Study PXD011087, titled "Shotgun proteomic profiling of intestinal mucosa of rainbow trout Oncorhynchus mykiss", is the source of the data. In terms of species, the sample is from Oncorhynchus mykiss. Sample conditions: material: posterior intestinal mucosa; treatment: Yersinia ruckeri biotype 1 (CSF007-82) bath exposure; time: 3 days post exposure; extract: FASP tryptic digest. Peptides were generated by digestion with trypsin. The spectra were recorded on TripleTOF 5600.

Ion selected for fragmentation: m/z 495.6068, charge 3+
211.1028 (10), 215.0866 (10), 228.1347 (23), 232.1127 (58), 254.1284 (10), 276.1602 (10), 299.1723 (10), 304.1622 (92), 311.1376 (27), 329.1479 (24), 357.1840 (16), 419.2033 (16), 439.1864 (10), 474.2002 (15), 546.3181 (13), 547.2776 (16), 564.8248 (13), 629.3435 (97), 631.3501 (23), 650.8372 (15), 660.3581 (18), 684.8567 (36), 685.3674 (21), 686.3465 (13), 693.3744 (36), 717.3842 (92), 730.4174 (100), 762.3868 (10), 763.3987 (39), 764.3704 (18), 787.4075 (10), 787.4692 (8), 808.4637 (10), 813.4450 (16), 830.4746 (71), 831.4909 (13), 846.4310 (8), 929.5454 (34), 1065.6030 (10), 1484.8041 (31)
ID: VQEAQVIGIKDER
Reliability: 99%
Formula: C63H109N19O22 | Cleavages seen: 9 of 12 | Neutral mass: 1483.799 Da | Residues the ladder does not order: A4-Q5, K10-D11, E12-R13
Fragment ions: 629.3435 y11++, 717.3842 y6+, 304.1622 y2+, 830.4746 y7+, 684.8567 y12-NH3++, 693.3744 y12++, 929.5454 y8+, 1484.8041 p+, 311.1376 internal QEA-H2O, 329.1479 internal QEA, 228.1347 b2+, 660.3581 y5+, 547.2776 y4+, 357.1840 b3+, 813.4450 y7-NH3+, 564.8248 y10++, 299.1723 internal AQV